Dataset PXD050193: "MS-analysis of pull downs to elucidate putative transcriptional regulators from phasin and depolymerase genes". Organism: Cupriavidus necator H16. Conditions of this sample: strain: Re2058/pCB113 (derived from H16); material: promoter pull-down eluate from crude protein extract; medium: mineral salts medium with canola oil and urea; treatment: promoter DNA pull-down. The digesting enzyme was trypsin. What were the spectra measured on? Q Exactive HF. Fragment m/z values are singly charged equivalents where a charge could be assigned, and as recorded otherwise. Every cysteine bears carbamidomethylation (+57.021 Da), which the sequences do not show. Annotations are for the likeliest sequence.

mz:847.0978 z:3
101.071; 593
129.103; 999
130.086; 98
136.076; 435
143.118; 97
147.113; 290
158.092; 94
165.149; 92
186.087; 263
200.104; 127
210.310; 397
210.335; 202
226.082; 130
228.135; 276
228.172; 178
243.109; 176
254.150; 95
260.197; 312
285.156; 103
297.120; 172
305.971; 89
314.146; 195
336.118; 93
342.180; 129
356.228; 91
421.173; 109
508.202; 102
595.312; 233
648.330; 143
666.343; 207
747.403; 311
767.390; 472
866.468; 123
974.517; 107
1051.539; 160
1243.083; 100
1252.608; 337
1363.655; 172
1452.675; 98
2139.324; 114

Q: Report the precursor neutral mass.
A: Subtract 1.00728 from the m/z and multiply the result by 3: 2538.272 Da.

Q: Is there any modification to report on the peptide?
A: No, nothing to report.

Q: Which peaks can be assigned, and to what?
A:
* 147.113 = y1 +K
* 260.197 = y2 +I
* 595.312 = y5 +GYD
* 666.343 = y6 +A
* 767.390 = y7 +T
* 866.468 = y8 +V
* 1051.539 = y11 +GGA
* 1252.608 = y14 +GGS
* 228.172 = b2 +VK
* 356.228 = b3 +Q
* 648.330 = b5 +EY
* 747.403 = b6 +V
* 974.517 = b8 +VQ
* 129.103 = y1-H2O
* 130.086 = y1-NH3
* 1363.655 = y15-NH3
* 158.092 = internal-NA-CO
* 186.087 = internal-NA
* 200.104 = internal-AQ
* 228.135 = internal-VQ
* 243.109 = internal-QN
* 285.156 = internal-GGAV
* 314.146 = internal-QNA
* 336.118 = internal-GYD
* 421.173 = internal-QEY
* 101.071 = immonium Q
* 136.076 = immonium Y

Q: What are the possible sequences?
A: VKQEYVVQNAQGGSGGAVTAGYDIK
P(correct): 99%

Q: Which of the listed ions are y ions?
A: y1, y2, y5, y6, y7, y8, y11 and y14.